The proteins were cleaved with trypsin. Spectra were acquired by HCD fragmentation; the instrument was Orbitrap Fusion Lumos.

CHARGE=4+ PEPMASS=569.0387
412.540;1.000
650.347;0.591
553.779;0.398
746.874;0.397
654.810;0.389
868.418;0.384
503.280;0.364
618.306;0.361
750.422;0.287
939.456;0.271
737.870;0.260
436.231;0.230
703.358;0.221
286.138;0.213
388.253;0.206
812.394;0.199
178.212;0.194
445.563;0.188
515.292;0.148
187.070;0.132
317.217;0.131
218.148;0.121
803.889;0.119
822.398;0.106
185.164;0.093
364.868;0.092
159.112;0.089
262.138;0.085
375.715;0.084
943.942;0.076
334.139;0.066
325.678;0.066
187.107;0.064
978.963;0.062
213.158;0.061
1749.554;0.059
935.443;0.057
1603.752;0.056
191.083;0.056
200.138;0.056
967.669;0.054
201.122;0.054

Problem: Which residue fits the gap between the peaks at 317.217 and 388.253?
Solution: The residue mass of alanine (A) is 71.037, which matches the gap of 71.036.

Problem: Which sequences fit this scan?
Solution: SRASLEKNPHDVASMFDAVAK
How sure: 0.99
Lower-ranked matches: none

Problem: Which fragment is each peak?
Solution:
- 159.112: y3 2+
- 187.070: internal-DA
- 200.138: y2-H2O
- 201.122: y2-NH3
- 218.148: y2
- 286.138: internal-DVA
- 317.217: y3
- 325.678: y6 2+
- 334.139: internal-FDA
- 388.253: y4
- 412.540: b11 3+
- 445.563: b12 3+
- 503.280: y5
- 515.292: b5
- 618.306: b11 2+
- 650.347: y6
- 703.358: b13 2+
- 737.870: b14-H2O 2+
- 746.874: b14 2+
- 803.889: b15-NH3 2+
- 812.394: b15 2+
- 868.418: y8
- 939.456: y9
- 978.963: b18 2+

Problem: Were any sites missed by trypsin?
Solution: 2 found, after R2 and K7.

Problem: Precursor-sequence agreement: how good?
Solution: Theory gives m/z 569.0390; the error is then -0.6 ppm.

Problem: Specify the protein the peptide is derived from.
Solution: Demethylmenaquinone methyltransferase (menG, A0QRH1), residues 2 to 22.

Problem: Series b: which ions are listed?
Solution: b5, b11, b12, b13, b14, b15 and b18.